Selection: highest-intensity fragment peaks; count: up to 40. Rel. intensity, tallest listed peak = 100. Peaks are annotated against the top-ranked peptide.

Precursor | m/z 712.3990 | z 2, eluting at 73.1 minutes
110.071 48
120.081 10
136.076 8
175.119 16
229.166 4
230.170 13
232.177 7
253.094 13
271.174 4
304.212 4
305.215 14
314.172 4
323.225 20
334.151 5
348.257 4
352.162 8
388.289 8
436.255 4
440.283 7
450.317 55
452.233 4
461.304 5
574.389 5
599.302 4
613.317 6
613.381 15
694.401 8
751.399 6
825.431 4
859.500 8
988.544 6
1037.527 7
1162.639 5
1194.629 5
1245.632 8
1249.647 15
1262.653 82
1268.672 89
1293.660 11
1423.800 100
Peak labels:
ion	m/z
y1	175.119
y8	859.500
y9	988.544
b1	436.255
b4	751.399
b7	1037.527
y2-NH3	271.174
precursor	1423.800
whole tag	305.215
Candidates, best first:
- [TMTpro]-MESVTNAVLR	90%
Monoisotopic mass: 1422.7825 Da; Precursor mass error: +0.6 ppm; Bond coverage: 5 of 9; From protein: Alpha-ketoglutarate-dependent dioxygenase FTO (Fto, Q2A121); Position in protein: 407-416

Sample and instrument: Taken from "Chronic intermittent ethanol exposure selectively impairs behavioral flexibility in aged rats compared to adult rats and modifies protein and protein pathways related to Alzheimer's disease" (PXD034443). The specimen is from Rattus norvegicus. Recorded for this sample: material: hippocampus; time: young adult (8 weeks old at start); tmt mix: ethanol gavage and water gavage rats; fraction: 5. Digestion enzyme: trypsin. The spectra were recorded on Q Exactive HF.